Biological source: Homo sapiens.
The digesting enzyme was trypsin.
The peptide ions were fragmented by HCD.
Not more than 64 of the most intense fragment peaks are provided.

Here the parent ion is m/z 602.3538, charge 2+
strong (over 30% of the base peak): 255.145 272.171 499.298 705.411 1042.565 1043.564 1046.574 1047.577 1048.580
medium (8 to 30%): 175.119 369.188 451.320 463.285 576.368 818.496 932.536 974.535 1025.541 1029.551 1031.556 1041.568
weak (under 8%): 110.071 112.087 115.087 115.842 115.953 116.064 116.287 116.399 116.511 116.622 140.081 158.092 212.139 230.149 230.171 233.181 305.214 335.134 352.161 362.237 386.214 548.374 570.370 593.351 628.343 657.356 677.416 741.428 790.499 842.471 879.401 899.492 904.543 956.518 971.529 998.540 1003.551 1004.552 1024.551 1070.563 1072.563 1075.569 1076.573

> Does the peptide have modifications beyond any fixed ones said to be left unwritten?
Yes. Modification list: a TMTpro tag on the N-terminus.

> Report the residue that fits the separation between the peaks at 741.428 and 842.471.
Spacing 101.043 -> threonine (T), residue mass 101.048.

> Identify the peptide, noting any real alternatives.
[TMTpro]-GTIEINPR, probability 99%

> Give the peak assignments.
705.411,b4
499.298,y4
255.145,y2-NH3
272.171,y2
369.188,y3-NH3
576.368,b3
932.536,b6
463.285,b2
175.119,y1
818.496,b5
386.214,y3
112.087,imm(R-NH3)
158.092,y1-NH3
677.416,a4
628.343,y5
741.428,y6
305.214,tag ion
842.471,y7
362.237,b1
548.374,a3
790.499,a5
904.543,a6
593.351,prec-H2O^2